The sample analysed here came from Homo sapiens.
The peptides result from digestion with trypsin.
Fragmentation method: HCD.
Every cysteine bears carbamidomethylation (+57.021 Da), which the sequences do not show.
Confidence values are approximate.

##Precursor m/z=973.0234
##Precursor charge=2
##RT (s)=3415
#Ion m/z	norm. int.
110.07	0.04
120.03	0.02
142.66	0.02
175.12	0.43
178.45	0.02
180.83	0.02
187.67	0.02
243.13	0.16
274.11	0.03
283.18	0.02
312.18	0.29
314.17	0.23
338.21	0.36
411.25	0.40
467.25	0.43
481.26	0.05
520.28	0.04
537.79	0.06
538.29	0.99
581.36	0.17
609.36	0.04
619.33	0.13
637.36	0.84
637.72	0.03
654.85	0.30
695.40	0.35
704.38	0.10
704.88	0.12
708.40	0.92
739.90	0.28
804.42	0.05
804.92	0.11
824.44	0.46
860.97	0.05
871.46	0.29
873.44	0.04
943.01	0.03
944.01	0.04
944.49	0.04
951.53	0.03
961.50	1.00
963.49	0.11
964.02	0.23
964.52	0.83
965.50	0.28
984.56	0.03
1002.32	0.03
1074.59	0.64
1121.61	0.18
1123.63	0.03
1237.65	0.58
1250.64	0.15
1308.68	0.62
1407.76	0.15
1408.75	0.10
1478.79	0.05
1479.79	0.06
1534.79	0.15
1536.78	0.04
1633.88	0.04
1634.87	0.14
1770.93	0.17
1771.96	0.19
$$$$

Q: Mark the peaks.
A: 175.12 -> y1+ +R, 312.18 -> y2+ +H, 411.25 -> y3+ +V, 581.36 -> y5+ +GI, 695.40 -> y6+ +N, 824.44 -> y7+ +E, 961.50 -> y8+ +H, 481.26 -> y8++, 1074.59 -> y9+ +L, 537.79 -> y9++, 1237.65 -> y10+ +Y, 619.33 -> y10++, 1308.68 -> y11+ +A, 654.85 -> y11++, 1407.76 -> y12+ +V, 704.38 -> y12++, 1478.79 -> y13+ +A, 739.90 -> y13++, 804.42 -> y14++ +E, 860.97 -> y15++ +L, 338.21 -> b3+ +(pyro)-QIL, 467.25 -> b4+ +E, 538.29 -> b5+ +A, 637.36 -> b6+ +V, 708.40 -> b7+ +A, 871.46 -> b8+ +Y, 984.56 -> b9+ +L, 1121.61 -> b10+ +H, 1250.64 -> b11+ +E, 1534.79 -> b14+ +NGI, 1633.88 -> b15+ +V, 1770.93 -> b16+ +H, 944.49 -> y8-NH3+, 520.28 -> b5-H2O+, 609.36 -> a6+, 964.02 -> precursor-H2O++, 964.52 -> precursor-NH3++, 243.13 -> int. LE, 314.17 -> int. LEA, 110.07 -> immonium H, 704.88 -> y12++ isotope, 1479.79 -> y13+ isotope

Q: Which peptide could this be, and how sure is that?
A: (pyro)-QILEAVAYLHENGIVHR - 99%

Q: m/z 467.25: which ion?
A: The m/z 467.25 peak is b4+, meaning the first 4 residues (QILE), charge 1+.

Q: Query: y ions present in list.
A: y1, y2, y3, y5, y6, y7, y8, y9, y10, y11, y12, y13, y14 and y15.